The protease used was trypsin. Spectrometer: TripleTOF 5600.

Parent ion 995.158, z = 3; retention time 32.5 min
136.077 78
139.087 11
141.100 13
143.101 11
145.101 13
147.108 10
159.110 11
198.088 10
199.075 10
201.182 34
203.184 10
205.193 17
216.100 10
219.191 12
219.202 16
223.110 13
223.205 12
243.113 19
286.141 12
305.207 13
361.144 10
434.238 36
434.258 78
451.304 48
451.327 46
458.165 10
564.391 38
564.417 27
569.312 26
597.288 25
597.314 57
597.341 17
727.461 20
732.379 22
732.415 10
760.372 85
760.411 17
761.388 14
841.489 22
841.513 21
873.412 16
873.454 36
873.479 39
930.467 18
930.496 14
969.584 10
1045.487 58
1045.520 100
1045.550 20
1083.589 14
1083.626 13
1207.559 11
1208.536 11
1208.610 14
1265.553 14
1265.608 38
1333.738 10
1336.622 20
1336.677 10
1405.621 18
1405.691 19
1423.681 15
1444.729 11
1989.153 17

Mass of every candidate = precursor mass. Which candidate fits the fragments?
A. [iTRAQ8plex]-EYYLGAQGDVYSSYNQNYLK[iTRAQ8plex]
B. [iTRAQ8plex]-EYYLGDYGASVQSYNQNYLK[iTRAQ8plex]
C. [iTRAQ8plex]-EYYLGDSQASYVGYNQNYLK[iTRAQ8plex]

It is B, [iTRAQ8plex]-EYYLGDYGASVQSYNQNYLK[iTRAQ8plex]. The counts of b and y ions that match are 11 for A, 15 for B and 12 for C.

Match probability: 99%
Assignments:
- 451.327: y1
- 564.391: y2
- 727.461: y3
- 841.513: y4
- 969.584: y5
- 1083.626: y6
- 1333.738: y8
- 434.258: b1
- 597.314: b2
- 760.372: b3
- 873.454: b4
- 930.496: b5
- 1045.520: b6
- 1265.608: b8
- 1336.622: b9
- 1423.681: b10
- 1444.729: y9-17
- 1405.691: b10-18
- 569.312: a2
- 732.379: a3
- 198.088: internal QS-18
- 216.100: internal QS
- 286.141: internal LGD
- 136.077: Imm-Y